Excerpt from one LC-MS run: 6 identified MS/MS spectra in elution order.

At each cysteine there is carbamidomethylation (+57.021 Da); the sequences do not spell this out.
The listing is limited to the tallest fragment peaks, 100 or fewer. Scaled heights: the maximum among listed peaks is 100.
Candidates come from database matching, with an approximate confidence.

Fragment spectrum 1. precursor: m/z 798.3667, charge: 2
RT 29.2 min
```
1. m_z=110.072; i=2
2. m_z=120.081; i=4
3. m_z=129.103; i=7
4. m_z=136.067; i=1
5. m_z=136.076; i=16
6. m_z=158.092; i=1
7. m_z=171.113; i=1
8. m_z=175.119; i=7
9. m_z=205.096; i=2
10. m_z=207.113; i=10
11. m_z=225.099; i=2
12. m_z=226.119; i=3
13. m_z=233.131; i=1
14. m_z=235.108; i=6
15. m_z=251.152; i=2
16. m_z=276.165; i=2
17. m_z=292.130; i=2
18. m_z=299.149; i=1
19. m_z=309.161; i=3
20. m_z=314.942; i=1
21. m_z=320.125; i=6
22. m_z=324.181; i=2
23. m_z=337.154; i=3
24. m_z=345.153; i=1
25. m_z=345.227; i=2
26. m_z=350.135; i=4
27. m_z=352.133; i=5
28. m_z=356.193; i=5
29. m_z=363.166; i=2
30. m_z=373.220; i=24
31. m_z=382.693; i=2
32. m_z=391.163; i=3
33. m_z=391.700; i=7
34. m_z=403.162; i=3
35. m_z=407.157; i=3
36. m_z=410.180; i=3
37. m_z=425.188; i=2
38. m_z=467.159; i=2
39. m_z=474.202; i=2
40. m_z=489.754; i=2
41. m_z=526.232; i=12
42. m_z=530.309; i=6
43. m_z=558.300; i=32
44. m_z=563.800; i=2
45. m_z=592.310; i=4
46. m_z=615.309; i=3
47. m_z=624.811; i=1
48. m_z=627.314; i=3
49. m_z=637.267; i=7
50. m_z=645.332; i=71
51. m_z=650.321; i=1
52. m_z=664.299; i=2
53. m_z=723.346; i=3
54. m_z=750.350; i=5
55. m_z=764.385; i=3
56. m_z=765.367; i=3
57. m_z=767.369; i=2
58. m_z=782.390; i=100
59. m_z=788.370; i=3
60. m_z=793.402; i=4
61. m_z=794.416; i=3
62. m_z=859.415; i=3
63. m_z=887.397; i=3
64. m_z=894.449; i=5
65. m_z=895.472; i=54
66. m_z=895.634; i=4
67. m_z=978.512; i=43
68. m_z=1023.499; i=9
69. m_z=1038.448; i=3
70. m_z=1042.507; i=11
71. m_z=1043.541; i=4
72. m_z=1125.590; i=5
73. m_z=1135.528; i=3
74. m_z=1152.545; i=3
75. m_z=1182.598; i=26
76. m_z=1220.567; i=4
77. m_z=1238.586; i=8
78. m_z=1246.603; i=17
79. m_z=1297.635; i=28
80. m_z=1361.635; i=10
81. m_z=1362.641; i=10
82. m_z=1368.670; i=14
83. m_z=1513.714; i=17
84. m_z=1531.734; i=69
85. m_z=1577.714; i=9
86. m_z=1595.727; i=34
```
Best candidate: YADGFM(+15.99)IHSGQPTR (almost certain)
Calculated mass: 1594.7198 Da; Explained intensity: 72%; Cleavages seen: 11 of 13; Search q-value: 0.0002; Taxon: Candida albicans; Measured neutral mass: 1594.719 Da; Stretches of unproven order: Y1-A2, G10-Q11
Interpreted peaks: 110.072 -> immonium H, 120.081 -> immonium F, 136.076 -> immonium Y, 158.092 -> y1-NH3, 175.119 -> y1, 205.096 -> int(GF), 207.113 -> a2, 225.099 -> int(HS), 226.119 -> int(QP), 235.108 -> b2, 251.152 -> int(IH), 276.165 -> y2, 320.125 -> int(DGF), 350.135 -> b3, 352.133 -> int(GFM(+15.99)), 356.193 -> y3-NH3, 373.220 -> y3, 382.693 -> y7-H2O++, 391.163 -> int(ADGF), 391.700 -> y7++, 407.157 -> b4, 410.180 -> int(HSGQ), 467.159 -> int(DGFM(+15.99)), 558.300 -> y5, 627.314 -> y6-H2O, 637.267 -> b6-CH4SO, 645.332 -> y6, 750.350 -> b7-CH4SO, 764.385 -> y7-H2O, 765.367 -> y7-NH3, 782.390 -> y7, 895.472 -> y8, 978.512 -> y9-CH4SO, 1042.507 -> y9, 1182.598 -> y11-CH4SO, 1246.603 -> y11, 1297.635 -> y12-CH4SO, 1361.635 -> y12, 1362.641 -> y12 iso1, 1368.670 -> y13-CH4SO, 1595.727 -> parent

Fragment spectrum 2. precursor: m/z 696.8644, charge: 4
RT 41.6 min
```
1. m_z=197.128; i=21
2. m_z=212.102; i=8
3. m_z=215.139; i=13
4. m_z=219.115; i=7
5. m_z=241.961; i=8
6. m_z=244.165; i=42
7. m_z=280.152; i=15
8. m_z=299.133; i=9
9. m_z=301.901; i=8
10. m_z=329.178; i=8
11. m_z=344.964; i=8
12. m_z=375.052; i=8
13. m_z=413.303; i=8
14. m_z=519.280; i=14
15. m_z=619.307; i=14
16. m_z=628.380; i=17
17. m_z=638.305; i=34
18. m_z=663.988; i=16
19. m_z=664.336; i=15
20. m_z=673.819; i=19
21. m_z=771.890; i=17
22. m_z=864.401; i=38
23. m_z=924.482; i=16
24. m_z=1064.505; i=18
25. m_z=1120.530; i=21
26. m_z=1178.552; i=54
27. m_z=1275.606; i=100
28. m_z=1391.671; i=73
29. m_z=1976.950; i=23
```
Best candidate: QGLNATKVEITSPVAPNSISEEKEDK (highly likely)
Calculated mass: 2783.4189 Da; Explained intensity: 55%; Cleavages seen: 7 of 25; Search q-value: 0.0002; Taxon: Candida albicans; Measured neutral mass: 2783.428 Da; Stretches of unproven order: Q1-S12, P13-V14, S18-I19, S20-E22, K23-K26
Interpreted peaks: 197.128 -> int(PV), 212.102 -> int(PN), 215.139 -> int(IT), 299.133 -> int(PNS), 519.280 -> y4, 638.305 -> y11++, 673.819 -> y12++, 771.890 -> y14++, 864.401 -> y7, 924.482 -> b9-NH3, 1064.505 -> y9, 1178.552 -> y10, 1275.606 -> y11

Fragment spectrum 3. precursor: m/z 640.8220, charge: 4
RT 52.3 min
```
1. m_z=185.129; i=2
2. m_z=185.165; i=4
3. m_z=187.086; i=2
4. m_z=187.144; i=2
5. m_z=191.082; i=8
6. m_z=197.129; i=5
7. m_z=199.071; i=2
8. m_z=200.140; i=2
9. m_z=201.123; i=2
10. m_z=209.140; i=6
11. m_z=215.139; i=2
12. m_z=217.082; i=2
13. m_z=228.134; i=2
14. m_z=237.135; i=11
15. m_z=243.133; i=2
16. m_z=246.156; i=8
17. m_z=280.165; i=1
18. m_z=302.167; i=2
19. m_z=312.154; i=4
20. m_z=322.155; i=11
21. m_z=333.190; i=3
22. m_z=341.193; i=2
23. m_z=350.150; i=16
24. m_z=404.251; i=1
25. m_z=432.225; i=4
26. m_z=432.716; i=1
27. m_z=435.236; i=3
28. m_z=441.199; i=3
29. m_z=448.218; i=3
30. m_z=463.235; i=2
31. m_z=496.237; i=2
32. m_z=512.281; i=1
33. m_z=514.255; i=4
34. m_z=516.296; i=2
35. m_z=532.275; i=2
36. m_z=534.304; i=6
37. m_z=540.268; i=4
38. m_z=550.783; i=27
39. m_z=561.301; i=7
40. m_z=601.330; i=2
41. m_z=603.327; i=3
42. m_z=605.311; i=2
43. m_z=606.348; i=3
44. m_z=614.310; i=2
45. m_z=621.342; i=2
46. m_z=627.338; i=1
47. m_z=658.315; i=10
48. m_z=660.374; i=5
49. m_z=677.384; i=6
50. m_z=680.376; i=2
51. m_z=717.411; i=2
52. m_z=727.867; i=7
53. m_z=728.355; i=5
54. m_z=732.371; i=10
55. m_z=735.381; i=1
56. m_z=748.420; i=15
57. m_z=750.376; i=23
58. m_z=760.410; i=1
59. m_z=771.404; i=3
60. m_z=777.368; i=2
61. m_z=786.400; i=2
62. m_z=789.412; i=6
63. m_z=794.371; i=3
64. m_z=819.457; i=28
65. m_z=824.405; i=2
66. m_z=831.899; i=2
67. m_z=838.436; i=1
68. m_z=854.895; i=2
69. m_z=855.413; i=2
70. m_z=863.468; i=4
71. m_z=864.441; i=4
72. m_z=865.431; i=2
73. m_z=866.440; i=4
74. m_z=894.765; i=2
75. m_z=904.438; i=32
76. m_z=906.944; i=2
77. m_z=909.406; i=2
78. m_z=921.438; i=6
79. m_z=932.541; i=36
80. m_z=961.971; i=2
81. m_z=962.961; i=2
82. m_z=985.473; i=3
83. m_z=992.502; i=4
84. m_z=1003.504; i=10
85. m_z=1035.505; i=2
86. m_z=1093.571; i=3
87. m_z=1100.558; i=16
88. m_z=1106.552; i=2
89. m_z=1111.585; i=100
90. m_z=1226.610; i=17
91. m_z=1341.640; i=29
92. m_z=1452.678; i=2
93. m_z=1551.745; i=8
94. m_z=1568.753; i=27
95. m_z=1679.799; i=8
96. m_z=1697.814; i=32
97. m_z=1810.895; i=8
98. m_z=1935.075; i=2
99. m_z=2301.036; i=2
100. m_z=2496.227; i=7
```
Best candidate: HVPTVSEIENLDDPSRIPEGEAR (almost certain)
Calculated mass: 2559.2565 Da; Explained intensity: 53%; Cleavages seen: 15 of 22; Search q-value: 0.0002; Taxon: Candida albicans; Measured neutral mass: 2559.259 Da; Stretches of unproven order: H1-V2, P3-T4, P14-R16, P18-E19, G20-E21, A22-R23
Interpreted peaks: 197.129 -> int(VP), 199.071 -> int(SE-H2O), 200.140 -> int(NL-CO), 201.123 -> int(TV), 209.140 -> a2, 215.139 -> int(EI-CO), 217.082 -> int(SE), 228.134 -> int(NL), 237.135 -> b2, 243.133 -> int(EI), 246.156 -> y2, 302.167 -> b6-H2O++, 341.193 -> int(PSR), 432.225 -> y4, 435.236 -> b4, 441.199 -> int(LDDP), 514.255 -> int(PTVSE), 516.296 -> b5-H2O, 534.304 -> b5, 603.327 -> b6-H2O, 621.342 -> b6, 627.338 -> int(PTVSEI), 658.315 -> y6, 680.376 -> int(PSRIPE), 727.867 -> y13++, 732.371 -> b7-H2O, 750.376 -> b7, 771.404 -> y7, 863.468 -> b8, 961.971 -> y17-NH3++, 992.502 -> b9, 1093.571 -> y10-H2O, 1106.552 -> b10, 1111.585 -> y10, 1226.610 -> y11, 1341.640 -> y12, 1551.745 -> y14-NH3, 1568.753 -> y14, 1679.799 -> y15-H2O, 1697.814 -> y15, 1810.895 -> y16

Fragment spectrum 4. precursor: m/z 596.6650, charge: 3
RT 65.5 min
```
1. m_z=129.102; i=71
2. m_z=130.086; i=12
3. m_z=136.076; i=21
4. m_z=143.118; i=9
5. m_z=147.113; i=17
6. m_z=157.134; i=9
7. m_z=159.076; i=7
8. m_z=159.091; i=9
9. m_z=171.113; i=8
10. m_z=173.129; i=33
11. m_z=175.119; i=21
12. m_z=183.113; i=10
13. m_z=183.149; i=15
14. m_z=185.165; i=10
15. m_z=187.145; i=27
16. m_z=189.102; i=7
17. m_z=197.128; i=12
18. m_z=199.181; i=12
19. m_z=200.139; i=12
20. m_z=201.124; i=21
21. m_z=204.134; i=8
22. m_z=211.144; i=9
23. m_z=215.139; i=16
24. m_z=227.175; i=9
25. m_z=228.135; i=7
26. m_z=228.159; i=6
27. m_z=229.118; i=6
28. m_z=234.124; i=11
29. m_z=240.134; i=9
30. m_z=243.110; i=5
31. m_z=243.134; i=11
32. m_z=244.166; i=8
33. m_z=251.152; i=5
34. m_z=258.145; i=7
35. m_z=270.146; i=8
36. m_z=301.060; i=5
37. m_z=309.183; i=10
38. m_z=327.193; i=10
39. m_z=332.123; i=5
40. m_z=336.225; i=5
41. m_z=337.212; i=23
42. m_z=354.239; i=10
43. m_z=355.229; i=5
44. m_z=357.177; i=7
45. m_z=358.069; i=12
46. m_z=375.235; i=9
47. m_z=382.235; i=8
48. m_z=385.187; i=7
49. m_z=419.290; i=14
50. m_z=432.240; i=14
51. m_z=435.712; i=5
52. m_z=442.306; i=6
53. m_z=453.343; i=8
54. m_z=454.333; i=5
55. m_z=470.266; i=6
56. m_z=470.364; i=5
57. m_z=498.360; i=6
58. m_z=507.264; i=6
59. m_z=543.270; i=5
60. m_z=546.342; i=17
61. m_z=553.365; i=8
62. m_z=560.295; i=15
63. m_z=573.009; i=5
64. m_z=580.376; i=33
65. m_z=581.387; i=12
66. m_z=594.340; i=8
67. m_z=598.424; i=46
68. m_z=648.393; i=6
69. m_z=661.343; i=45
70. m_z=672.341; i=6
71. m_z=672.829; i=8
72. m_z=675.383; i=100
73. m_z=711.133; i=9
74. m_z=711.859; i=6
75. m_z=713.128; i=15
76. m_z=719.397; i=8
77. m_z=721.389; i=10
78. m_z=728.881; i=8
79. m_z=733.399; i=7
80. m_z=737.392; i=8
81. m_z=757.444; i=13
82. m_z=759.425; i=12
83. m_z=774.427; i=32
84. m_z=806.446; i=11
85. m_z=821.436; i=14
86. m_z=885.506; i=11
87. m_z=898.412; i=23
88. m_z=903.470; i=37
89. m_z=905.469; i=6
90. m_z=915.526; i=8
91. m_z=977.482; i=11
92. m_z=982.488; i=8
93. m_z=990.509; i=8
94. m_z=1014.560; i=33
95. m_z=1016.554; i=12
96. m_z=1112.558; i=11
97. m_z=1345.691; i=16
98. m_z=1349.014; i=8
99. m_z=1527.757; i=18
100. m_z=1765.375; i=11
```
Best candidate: RIIYEPLELTQAWR (almost certain)
Calculated mass: 1786.9730 Da; Explained intensity: 27%; Cleavages seen: 9 of 13; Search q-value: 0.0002; Taxon: Candida albicans; Measured neutral mass: 1786.973 Da; Stretches of unproven order: R1-Y4, A12-W13
Interpreted peaks: 136.076 -> immonium Y, 159.091 -> immonium W, 175.119 -> y1, 432.240 -> y3, 543.270 -> y4-NH3, 546.342 -> b4, 560.295 -> y4, 661.343 -> y5, 675.383 -> b5, 774.427 -> y6, 903.470 -> y7, 1014.560 -> b8, 1016.554 -> y8

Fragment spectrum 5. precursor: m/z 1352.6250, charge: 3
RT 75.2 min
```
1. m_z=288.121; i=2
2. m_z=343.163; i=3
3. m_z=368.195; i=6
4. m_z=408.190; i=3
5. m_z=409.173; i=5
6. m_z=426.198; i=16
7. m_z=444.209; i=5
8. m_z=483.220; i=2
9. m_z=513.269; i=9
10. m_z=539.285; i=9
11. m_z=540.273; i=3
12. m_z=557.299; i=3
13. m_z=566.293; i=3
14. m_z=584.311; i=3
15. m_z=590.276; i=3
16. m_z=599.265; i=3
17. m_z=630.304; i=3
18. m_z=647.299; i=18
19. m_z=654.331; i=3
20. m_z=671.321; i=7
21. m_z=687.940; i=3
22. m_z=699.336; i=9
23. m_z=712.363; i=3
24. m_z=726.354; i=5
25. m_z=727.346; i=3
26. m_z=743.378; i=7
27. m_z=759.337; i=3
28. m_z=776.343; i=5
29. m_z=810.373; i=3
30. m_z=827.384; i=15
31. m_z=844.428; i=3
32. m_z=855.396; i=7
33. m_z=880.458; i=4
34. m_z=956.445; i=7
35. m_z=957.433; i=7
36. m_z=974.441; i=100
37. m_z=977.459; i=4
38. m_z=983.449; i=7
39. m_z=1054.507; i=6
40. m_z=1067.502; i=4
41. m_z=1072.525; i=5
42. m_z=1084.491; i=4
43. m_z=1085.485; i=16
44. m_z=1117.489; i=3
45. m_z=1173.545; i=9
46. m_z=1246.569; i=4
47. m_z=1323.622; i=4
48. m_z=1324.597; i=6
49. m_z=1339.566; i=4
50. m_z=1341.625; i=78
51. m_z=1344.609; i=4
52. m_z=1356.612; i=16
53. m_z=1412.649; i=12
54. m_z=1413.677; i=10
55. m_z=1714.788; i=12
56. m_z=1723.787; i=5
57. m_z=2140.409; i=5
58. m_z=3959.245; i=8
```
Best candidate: DNLTLWTDLSEAPAATEEQQQSSQAPAAQPTEGKADQE (highly likely)
Calculated mass: 4054.8516 Da; Explained intensity: 76%; Cleavages seen: 14 of 37; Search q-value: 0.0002; Taxon: Candida albicans; Measured neutral mass: 4054.853 Da; Stretches of unproven order: D1-L3, D8-L9, S10-Q21, S22-Q24, P26-A27, A28-Q29, P30-T31, K34-E38
Interpreted peaks: 288.121 -> int(SEA), 343.163 -> b3, 368.195 -> int(QAPA), 426.198 -> b4-H2O, 444.209 -> b4, 513.269 -> int(PTEGK), 539.285 -> b5-H2O, 540.273 -> b5-NH3, 557.299 -> b5, 566.293 -> int(PAAQPT), 590.276 -> y5, 599.265 -> int(PAATEE), 647.299 -> y6, 671.321 -> y13++, 726.354 -> b6-NH3, 743.378 -> b6, 776.343 -> y7, 827.384 -> b7-NH3, 844.428 -> b7, 956.445 -> y9-H2O, 957.433 -> y9-NH3, 974.441 -> y9, 977.459 -> y19-NH3++, 1054.507 -> b9-H2O, 1072.525 -> b9, 1084.491 -> y10-H2O, 1085.485 -> y10-NH3, 1173.545 -> y11, 1323.622 -> y13-H2O, 1324.597 -> y13-NH3, 1341.625 -> y13, 1412.649 -> y14, 1714.788 -> y17

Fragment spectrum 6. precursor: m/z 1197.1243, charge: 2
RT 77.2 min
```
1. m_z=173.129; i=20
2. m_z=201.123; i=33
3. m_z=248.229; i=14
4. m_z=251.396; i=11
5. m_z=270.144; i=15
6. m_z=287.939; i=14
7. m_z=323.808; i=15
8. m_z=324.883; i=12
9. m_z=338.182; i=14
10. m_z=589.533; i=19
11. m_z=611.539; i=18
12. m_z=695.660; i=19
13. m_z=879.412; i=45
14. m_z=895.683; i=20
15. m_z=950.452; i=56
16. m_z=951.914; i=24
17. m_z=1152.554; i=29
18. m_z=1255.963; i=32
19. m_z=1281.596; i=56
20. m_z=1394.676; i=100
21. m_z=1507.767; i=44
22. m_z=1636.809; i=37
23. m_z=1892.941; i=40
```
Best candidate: SIVSISGLEILETTAGTTGTSNNK (highly likely)
Calculated mass: 2392.2333 Da; Explained intensity: 61%; Cleavages seen: 8 of 23; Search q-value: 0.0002; Taxon: Candida albicans; Measured neutral mass: 2392.234 Da; Stretches of unproven order: S1-I2, V3-L8, G16-K24
Interpreted peaks: 173.129 -> a2, 201.123 -> b2, 879.412 -> y9, 950.452 -> y10, 1152.554 -> y12, 1281.596 -> y13, 1394.676 -> y14, 1507.767 -> y15, 1636.809 -> y16

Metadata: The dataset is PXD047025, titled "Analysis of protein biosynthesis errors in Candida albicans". The sample was prepared from Candida albicans. Experimental condition: strain: T0; genotype: wild type; material: cells; medium: YPD; time: exponential phase (OD 1.0-1.5). Protease: trypsin. MS/MS acquired on Q Exactive.